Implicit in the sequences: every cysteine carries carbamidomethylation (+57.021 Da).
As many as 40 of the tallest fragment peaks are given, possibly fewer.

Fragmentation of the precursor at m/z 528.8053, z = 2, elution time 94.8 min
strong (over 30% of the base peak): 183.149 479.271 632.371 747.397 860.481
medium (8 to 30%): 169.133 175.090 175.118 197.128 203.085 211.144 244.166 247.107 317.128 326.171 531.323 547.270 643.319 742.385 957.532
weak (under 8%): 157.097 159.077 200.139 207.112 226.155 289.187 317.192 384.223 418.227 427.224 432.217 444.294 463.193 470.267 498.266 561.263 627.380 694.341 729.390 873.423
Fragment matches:
175.118: y1
444.294: y4
531.323: y5
632.371: y6
747.397: y7
860.481: y8
957.532: y9
479.271: y9(2+)
197.128: b2
729.390: y7-H2O
470.267: y9-H2O(2+)
169.133: a2
183.149: PI-CO internal
211.144: PI internal
326.171: PID internal
Plausible peptides:
1. VPIDTSVLGR: very high
Formula: C46H81N13O15
Protein's organism: Pseudomonas aeruginosa
Precursor neutral mass: 1055.596 Da

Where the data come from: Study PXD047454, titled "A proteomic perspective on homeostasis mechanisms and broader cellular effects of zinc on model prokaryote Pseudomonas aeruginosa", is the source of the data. Species: Pseudomonas aeruginosa PAO1. Experimental condition: material: cells; medium: M9 minimal medium; time: 16 h (mid-log phase). Peptides were produced with trypsin as the protease. Recorded on Q Exactive.